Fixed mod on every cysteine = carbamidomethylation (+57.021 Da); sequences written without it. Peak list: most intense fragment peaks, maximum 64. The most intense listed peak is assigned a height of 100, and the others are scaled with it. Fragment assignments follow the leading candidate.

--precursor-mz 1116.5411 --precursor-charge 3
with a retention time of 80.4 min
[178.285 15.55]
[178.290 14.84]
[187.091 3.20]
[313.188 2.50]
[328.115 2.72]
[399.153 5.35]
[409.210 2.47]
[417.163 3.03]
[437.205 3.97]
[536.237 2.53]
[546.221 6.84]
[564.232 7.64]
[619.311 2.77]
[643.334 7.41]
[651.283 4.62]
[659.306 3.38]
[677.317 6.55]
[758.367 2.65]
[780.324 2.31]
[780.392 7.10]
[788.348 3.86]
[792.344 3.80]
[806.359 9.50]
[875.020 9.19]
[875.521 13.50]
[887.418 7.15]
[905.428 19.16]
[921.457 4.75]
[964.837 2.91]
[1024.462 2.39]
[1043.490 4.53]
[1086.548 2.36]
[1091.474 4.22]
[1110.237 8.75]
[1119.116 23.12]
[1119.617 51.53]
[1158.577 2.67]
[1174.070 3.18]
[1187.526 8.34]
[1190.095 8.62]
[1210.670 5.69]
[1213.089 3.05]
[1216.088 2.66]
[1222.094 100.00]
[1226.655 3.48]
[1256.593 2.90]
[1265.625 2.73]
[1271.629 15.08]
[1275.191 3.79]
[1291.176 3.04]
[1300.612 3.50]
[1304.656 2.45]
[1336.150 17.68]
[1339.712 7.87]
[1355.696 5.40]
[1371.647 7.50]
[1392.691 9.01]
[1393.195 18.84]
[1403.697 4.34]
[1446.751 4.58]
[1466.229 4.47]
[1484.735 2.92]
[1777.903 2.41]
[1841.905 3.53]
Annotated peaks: {"b3-H2O+": 328.115, "b4-H2O+": 399.153, "b4+": 417.163, "a5+": 536.237, "b5-H2O+": 546.221, "b5+": 564.232, "y5+": 643.334, "b6-H2O+": 659.306, "b6+": 677.317, "y6+": 780.392, "b7-H2O+": 788.348, "b7+": 806.359, "b8-H2O+": 887.418, "b8+": 905.428, "y15++": 921.457, "y8+": 1024.462, "y17++": 1043.490, "y9+": 1187.526, "y20-CH4SO++": 1190.095, "y20-H2O++": 1213.089, "y20++": 1222.094, "y21++": 1271.629, "y10+": 1300.612, "y22++": 1336.150, "y11+": 1371.647, "y23++": 1392.691, "y23++ 13C": 1393.195, "y24++": 1466.229, "y12+": 1484.735, "y15-CH4SO+": 1777.903, "y15+": 1841.905}
Proposed peptide: ESEAFIEVPLFDEPM[Oxidation]LLAIYEDHPWANR
Assignment confidence: very high, 99%
Formula: C154H223N35O47S; Precursor mass error: +4.7 ppm; Backbone bonds with an ion: 14 of 27; Organism: Escherichia coli; Neutral mass: 3346.601 Da; Order not shown by the fragments: E1-A4, P9-F11, D12-E13, P14-L16, E21-D22, P24-R28

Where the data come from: The sample comes from Escherichia coli. The sample: fraction: peptide SEC fraction 6. Peptides were produced with trypsin as the protease. Instrument: Orbitrap Fusion Lumos, HCD.